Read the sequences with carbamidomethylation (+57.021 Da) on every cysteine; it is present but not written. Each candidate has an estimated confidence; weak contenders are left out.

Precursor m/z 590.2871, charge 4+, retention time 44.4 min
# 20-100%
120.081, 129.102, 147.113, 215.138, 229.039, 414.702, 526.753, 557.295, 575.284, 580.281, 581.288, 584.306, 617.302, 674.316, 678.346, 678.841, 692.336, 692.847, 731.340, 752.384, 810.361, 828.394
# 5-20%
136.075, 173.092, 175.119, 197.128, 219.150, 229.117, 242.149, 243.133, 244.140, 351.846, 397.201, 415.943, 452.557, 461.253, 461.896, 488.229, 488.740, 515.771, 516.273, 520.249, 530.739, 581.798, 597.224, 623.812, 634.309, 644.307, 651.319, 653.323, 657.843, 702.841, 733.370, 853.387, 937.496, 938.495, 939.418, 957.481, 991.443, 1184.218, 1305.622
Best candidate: TDHGADIVSRPPHFPGGPNSGSR
Certainty: 99%
Modified residues: none | Precursor error: -2.9 ppm | Share of listed intensity explained: 43% | Bond coverage: 11 of 22 | Neutral mass: 2357.119 Da
Peak annotations:
imm F	120.081
y1	175.119
internal DI	229.117
y2-H2O	244.140
y9 2+	414.702
b13 3+	461.896
y10 2+	488.229
y5	520.249
b10 2+	526.753
b11 2+	575.284
b17 3+	581.288
b6	597.224
y6	617.302
b12 2+	623.812
y7	674.316
b13 2+	692.336
y8	731.340
y9	828.394

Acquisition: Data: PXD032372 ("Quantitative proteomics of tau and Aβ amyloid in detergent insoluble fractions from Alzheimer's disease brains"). The analysed material came from Homo sapiens. Recorded for this sample: material: frontal cortex; clinical group: Alzheimer's disease. The digest was prepared with trypsin. Tandem mass spectra were obtained on Orbitrap Eclipse by means of HCD fragmentation.